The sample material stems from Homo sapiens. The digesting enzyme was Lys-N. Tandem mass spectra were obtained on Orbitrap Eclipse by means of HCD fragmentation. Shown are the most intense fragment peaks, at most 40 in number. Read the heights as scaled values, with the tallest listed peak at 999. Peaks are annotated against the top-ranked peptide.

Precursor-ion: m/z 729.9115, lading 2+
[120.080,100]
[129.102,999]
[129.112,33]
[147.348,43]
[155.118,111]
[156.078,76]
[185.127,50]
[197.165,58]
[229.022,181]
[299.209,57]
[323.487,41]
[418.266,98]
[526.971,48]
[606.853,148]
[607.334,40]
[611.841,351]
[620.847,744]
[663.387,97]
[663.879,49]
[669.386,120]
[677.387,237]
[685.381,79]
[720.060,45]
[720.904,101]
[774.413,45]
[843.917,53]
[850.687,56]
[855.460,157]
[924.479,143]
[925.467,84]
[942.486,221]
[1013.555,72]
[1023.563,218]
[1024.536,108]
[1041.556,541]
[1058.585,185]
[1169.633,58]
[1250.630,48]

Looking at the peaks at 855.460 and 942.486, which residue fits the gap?
Taking the difference yields 87.026, in agreement with serine (S), residue mass 87.032.

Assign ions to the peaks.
{"b12(2+)": 620.847, "b10": 1041.556, "b12-18(2+)": 611.841, "b13(2+)": 677.387, "b9": 942.486, "b10-18": 1023.563, "b8": 855.460, "b9-18": 924.479, "b6": 669.386, "b10-17": 1024.536, "p-18(2+)": 720.904, "y4": 418.266, "b9-17": 925.467, "a10": 1013.555, "b11": 1169.633, "b3": 299.209, "internal IA": 185.127}

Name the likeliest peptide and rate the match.
KGIQEIADSVKALS
Certainty: near certain, 99%

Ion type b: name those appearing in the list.
b3, b6, b8, b9, b10, b11, b12 and b13.

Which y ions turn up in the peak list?
y4.

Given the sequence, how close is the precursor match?
Taking 729.9118 as the calculated m/z, the error equals -0.4 ppm.

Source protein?
Pyruvate dehydrogenase protein X component, mitochondrial (PDHX, O00330), residues 384 to 397.